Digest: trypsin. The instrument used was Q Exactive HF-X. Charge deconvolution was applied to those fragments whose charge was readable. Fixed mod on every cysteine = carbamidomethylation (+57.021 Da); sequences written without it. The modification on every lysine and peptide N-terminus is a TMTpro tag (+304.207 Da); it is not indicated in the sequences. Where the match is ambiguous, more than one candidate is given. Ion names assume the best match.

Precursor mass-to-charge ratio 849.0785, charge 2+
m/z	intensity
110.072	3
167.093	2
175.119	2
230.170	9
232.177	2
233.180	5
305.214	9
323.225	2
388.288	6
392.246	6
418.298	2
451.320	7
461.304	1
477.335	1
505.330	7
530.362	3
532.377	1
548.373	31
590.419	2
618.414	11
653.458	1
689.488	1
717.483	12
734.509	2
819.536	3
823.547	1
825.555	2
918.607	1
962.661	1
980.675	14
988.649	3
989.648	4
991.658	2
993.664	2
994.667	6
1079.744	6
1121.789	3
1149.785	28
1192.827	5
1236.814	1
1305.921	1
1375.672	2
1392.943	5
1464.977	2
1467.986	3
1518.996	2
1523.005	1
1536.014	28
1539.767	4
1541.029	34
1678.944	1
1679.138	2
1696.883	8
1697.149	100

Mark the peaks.
- y1, 451.320
- y2, 548.373
- y3, 980.675
- y4, 1079.744
- y5, 1192.827
- y6, 1305.921
- y6^2, 653.458
- b1, 392.246
- b2, 505.330
- b3, 618.414
- b4, 717.483
- b5, 1149.785
- y2-H2O, 530.362
- y3-H2O, 962.661
- a2, 477.335
- a3, 590.419
- a4, 689.488
- a5, 1121.789
- parent, 1697.149
- intact tag, 305.214

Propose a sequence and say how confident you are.
- SLLVKPK, 0.99

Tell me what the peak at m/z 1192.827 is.
m/z 1192.827 is due to y5, that is, the last 5 residues (LVKPK), charge 1+.

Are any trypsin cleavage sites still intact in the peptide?
There are none.

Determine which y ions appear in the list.
y1, y2, y3, y4, y5 and y6.

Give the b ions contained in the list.
b1, b2, b3, b4 and b5.